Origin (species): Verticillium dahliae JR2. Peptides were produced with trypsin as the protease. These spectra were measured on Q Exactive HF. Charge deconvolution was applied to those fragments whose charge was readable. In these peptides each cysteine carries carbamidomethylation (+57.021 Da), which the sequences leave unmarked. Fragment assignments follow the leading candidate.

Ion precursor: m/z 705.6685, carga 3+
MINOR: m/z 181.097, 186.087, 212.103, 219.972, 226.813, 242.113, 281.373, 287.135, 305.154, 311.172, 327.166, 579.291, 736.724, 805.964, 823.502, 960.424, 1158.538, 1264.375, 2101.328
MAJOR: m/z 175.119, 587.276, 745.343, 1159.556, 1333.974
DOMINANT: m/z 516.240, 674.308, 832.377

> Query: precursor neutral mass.
With 1.00728 as the proton mass, (m/z − 1.00728) × 3 = 2113.984 Da.

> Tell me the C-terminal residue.
Arginine (R).

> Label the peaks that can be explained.
y6 (674.308); y8 (832.377); y4 (516.240); y1 (175.119); y5 (587.276); y7 (745.343); y11 (1158.538); int PN (212.103); b2 (186.087); y9 (960.424); b6-H2O (579.291); int PNV (311.172); int QTP (327.166); b3 (287.135)

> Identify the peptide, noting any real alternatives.
GQTPNVTSATPTQSASAPEDR
Posterior probability: 99%